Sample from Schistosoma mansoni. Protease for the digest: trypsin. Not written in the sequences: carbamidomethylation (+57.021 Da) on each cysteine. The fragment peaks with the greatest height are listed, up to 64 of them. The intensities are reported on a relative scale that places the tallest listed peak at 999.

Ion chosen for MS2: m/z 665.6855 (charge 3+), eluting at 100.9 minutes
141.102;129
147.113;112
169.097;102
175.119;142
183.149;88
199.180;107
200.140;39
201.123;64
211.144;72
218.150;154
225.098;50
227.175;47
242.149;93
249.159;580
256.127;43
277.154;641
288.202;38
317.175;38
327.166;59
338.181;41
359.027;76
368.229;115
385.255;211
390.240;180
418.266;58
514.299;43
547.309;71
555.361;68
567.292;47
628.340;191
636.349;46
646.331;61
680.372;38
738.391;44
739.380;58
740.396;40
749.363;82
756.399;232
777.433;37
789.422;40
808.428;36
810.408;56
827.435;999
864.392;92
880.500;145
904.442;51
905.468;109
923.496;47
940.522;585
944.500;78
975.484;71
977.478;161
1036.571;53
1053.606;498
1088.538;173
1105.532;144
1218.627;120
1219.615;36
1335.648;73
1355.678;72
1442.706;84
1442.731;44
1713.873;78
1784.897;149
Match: IPASAISHLQLDSDESIAK
Conf.: 0.99
Not ruled out: none found
Modified residues: none; Elemental formula: C86H143N23O31; Theoretical neutral mass: 1994.0320 Da; Intensity explained: 20%; Protein: Protein phosphatase 1 binding protein, putative (A0A3Q0KQ98); Residues: 524-542
Peak identities:
  977.478 y9
  218.150 y2
  1784.897 y17
  1105.532 y10
  1218.627 y11
  147.113 y1
  864.392 y8
  183.149 a2
  1442.706 y13
  749.363 y7
  1713.873 y16
  1355.678 y12
  211.144 b2
  547.309 y5
  201.123 y2-NH3
  418.266 y4
  200.140 y2-H2O
  777.433 b8
Likely interfering peptide: LYLIAQNEPLR/2 at m/z 665.38, with y1 175.119, b2 277.154, y2 288.202, y3 385.255, b3 390.240, y4 514.299, y5 628.340, y6 756.399, y7 827.435, y8 940.522, y9 1053.606